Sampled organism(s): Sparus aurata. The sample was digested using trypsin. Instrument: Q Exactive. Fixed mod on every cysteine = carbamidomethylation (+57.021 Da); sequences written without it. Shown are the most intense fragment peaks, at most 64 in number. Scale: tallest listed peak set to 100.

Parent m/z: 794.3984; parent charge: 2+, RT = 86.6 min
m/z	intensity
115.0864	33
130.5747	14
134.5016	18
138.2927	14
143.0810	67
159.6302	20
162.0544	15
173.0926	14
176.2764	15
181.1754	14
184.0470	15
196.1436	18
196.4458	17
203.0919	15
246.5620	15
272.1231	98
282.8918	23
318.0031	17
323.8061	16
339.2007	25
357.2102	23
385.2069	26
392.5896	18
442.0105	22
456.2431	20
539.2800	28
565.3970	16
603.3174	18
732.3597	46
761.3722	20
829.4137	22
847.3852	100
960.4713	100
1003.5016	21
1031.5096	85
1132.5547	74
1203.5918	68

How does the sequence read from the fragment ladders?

The 2+ precursor at m/z 794.3984 corresponds to a neutral mass of 1586.782 Da.

y series from the C-terminal end, starting value H2O + H+ (19.018):
y(n) 603.3174: +584.2996 = residues left unassigned
y(n) 732.3597: +129.0423 = E
y(n) 847.3852: +115.0255 = D
y(n) 960.4713: +113.0861 = L/I
y(n) 1031.5096: +71.0383 = A
y(n) 1132.5547: +101.0451 = T
y(n) 1203.5918: +71.0371 = A
From: last y ion; to: whole peptide (MH+); difference: 384.20 = residues left unassigned

b series, read from the N-terminus, starting from a proton (1.007):
b2 143.0810: +142.0737 = a gap consistent with A + A
b3 272.1231: +129.0421 = E
b4 385.2069: +113.0838 = L/I
b5 456.2431: +71.0362 = A

Putting the steps together: {142.0737}ELATALDE{584.2996}. This is not a full sequence. L stands for leucine or isoleucine, which have the same mass.

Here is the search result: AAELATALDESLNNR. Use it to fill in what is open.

The gap of 142.0737 is AA, calculated 142.074.
The gap of 584.2996 is SLNNR, calculated 584.303.
Total: 1586.790 Da calculated, 1586.782 Da from the precursor.

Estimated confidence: 0.99
Peak annotations: 603.3174 [y5], 732.3597 [y6], 847.3852 [y7], 960.4713 [y8], 1031.5096 [y9], 1132.5547 [y10], 1203.5918 [y11], 143.0810 [b2], 272.1231 [b3], 385.2069 [b4], 456.2431 [b5], 539.2800 [b6-H2O], 115.0864 [a2], 357.2102 [a4], 173.0926 [AT internal]